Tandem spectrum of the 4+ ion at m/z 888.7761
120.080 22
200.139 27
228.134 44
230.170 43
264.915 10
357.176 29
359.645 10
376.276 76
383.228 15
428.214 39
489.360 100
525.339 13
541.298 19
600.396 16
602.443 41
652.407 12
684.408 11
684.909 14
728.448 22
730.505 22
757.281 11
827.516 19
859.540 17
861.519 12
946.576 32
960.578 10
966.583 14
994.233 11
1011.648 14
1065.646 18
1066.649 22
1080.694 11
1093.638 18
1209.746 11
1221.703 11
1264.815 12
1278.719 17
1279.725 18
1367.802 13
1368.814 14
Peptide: NLEAIVQEIK[+229.1629]PTALIGVAAIGGAFSEQILK[+229.1629]
Estimated confidence: 99%
Other candidates: n/a
PTMs: a TMT 6/10/11-plex tag on K10 and a TMT 6/10/11-plex tag on K30 | Formula: C157[13C]8H277N37[15N]2O46 | Precursor error: +0.3 ppm | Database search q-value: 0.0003 | Organism: Felis catus | Residues whose order the peaks leave open: N1-L2, V6-K10, P11-G16, V17-I20, G22-A23
Peaks accounted for: 376.276 = y1 | 489.360 = y2 | 602.443 = y3 | 730.505 = y4 | 859.540 = y5 | 946.576 = y6 | 1093.638 = y7 | 1221.703 = y9 | 1278.719 = y10 | 228.134 = b2 | 357.176 = b3 | 428.214 = b4 | 541.298 = b5 | 1367.802 = b10 | 684.408 = b10++ | 960.578 = b16++ | 200.139 = a2 | 383.228 = int(PTAL) | 728.448 = int(QEIK[+229.1629]) | 120.080 = imm. F | 230.170 = whole tag | 684.909 = b10++ M+1 | 1279.725 = y10 M+1 | 1368.814 = b10 M+1

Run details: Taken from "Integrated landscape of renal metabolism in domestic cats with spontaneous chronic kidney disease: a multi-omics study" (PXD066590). Sample from Felis catus. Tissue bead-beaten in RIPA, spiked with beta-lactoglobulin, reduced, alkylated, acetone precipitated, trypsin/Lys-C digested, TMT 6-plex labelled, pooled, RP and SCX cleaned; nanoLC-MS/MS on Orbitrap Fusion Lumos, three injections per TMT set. Digest: trypsin. MS instrument: Orbitrap Fusion Lumos.